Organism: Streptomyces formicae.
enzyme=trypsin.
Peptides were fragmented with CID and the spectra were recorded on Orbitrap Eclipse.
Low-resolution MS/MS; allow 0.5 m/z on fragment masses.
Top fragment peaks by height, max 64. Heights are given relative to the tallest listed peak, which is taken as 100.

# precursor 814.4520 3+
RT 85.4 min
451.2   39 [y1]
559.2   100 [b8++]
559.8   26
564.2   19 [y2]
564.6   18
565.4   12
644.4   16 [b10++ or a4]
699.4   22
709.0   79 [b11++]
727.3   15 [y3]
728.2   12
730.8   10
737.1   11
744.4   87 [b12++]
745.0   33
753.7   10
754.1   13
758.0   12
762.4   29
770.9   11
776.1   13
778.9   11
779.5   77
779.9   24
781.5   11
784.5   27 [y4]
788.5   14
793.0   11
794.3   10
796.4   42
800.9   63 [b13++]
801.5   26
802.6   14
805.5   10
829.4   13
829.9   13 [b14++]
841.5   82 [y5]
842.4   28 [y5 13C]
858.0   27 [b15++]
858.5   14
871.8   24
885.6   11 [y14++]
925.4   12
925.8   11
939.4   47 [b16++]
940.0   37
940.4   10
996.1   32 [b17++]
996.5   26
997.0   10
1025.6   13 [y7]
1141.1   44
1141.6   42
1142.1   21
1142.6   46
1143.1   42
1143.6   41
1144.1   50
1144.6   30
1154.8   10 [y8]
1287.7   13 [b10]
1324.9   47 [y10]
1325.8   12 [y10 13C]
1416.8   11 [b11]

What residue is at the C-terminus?
Lysine (K).

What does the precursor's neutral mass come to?
Subtract 1.00728 from the m/z and multiply the result by 3: 2440.334 Da.

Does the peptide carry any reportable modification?
Yes, record a TMTpro tag on the N-terminus and a TMTpro tag on K18.

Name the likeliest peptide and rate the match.
1) [TMTpro]-GRPGSWGDGIEAIGGYLK[TMTpro] | 99%

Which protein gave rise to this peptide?
D-alanyl-D-alanine carboxypeptidase (KY5_3125c, A0A291Q9J2), residues 353 to 370.

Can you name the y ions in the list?
y1, y2, y3, y4, y5, y7, y8, y10 and y14.